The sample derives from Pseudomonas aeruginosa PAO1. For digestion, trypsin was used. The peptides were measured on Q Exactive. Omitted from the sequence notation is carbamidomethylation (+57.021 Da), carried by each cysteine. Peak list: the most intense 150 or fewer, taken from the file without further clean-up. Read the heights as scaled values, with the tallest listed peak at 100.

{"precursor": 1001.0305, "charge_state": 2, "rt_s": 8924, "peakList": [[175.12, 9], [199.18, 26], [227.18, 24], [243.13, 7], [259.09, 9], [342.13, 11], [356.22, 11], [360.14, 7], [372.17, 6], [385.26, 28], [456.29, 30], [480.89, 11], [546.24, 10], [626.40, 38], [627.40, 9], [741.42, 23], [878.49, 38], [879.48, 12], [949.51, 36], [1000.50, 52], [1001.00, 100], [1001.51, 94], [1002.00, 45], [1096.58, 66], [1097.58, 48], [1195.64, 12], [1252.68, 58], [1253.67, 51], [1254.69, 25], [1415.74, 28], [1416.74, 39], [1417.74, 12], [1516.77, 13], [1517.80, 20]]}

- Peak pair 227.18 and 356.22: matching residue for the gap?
  The observed gap, 129.04, agrees with the residue mass of glutamate (E), 129.04.

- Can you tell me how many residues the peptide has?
  18 amino acid residues.

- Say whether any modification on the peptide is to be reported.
  No.

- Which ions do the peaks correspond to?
  175.12 y1 +R | 385.26 y3 +PL | 456.29 y4 +A | 626.40 y6 +AV | 741.42 y7 +D | 878.49 y8 +H | 949.51 y9 +A | 1096.58 y10 +F | 1195.64 y11 +V | 1252.68 y12 +G | 1415.74 y13 +Y | 1516.77 y14 +T | 227.18 b2 +IL | 356.22 b3 +E | 199.18 a2 | 243.13 internal LE | 259.09 internal EE | 342.13 internal EET-H2O | 360.14 internal EET | 372.17 internal LEE | 627.40 y6 isotope | 1097.58 y10 isotope | 1253.67 y12 isotope | 1254.69 y12 2nd isotope | 1416.74 y13 isotope | 1417.74 y13 2nd isotope

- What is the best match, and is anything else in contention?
  ILEETYGVFAHDAVAPLR
Conf.: 0.90

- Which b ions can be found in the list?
  b2 and b3.

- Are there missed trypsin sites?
  None.